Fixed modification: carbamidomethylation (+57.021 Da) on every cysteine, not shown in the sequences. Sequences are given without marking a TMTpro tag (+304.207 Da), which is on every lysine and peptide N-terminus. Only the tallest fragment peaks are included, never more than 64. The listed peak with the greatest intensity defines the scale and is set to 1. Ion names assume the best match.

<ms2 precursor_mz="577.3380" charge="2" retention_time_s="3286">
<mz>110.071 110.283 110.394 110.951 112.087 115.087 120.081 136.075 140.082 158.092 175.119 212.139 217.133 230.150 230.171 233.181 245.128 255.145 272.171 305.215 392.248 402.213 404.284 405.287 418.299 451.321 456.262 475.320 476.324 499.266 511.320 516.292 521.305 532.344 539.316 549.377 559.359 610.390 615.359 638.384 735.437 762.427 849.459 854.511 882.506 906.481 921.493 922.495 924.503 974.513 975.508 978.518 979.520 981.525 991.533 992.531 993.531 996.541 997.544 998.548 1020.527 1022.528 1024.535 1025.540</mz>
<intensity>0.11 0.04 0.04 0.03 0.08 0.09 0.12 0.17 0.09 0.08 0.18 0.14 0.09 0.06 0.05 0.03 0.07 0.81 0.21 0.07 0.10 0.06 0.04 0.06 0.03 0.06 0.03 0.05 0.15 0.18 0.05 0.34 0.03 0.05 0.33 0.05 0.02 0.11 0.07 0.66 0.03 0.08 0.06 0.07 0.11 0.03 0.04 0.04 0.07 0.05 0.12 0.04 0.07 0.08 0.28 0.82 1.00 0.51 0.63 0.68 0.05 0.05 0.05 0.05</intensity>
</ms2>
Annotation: 175.119 -> y(1) +R, 272.171 -> y(2) +P, 516.292 -> y(4) +PF, 615.359 -> y(5) +V, 762.427 -> y(6) +F, 392.248 -> b(1) +S, 539.316 -> b(2) +F, 638.384 -> b(3) +V, 735.437 -> b(4) +P, 882.506 -> b(5) +F, 158.092 -> y(1)-NH3, 255.145 -> y(2)-NH3, 402.213 -> y(3)-NH3, 499.266 -> y(4)-NH3, 521.305 -> b(2)-H2O, 511.320 -> a(2), 610.390 -> a(3), 854.511 -> a(5), 112.087 -> immonium R-NH3, 120.081 -> immonium F, 305.215 -> tag ion
Rank 1: SFVPFPR - high
Modified residues: only the fixed ones; Theoretical neutral mass: 1152.6616 Da; Source protein: Decreased expression in renal and prostate cancer protein (DERPC, P0CG12); Taxon: Homo sapiens; Measured neutral mass: 1152.661 Da; Order not shown by the fragments: none

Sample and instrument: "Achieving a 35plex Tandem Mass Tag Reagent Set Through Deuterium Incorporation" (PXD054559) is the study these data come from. The sample was taken from Homo sapiens. The sample: material: cells. For digestion, trypsin was used. Frag. method: HCD.